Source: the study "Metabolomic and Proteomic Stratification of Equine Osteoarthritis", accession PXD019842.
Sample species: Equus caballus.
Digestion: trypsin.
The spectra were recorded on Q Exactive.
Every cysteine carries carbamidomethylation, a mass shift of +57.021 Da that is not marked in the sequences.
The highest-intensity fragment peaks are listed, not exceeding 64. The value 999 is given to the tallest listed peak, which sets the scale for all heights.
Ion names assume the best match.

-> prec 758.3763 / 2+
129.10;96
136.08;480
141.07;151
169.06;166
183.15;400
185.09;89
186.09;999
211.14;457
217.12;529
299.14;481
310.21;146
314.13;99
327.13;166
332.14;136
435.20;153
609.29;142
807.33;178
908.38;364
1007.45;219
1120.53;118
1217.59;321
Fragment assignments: {"435.20": "y3+", "807.33": "y6+", "908.38": "y7+", "1007.45": "y8+", "1120.53": "y9+", "1217.59": "y10+", "609.29": "y10++", "186.09": "b2+", "129.10": "y1-H2O+", "169.06": "b2-NH3+", "183.15": "LP-CO internal", "211.14": "LP internal", "310.21": "PLV internal"}
Likeliest peptide: ANLPLVTNEECQK
Confidence in the match: near certain
Molecular formula: C63H106N18O23S; Calculated mass: 1514.7399 Da; Precursor mass error: -1.2 ppm; Source protein: Kallikrein B1 (KLKB1, A0A5F5PM23); Organism: Equus caballus; Order not shown by the fragments: A1-N2, N8-E10, C11-K13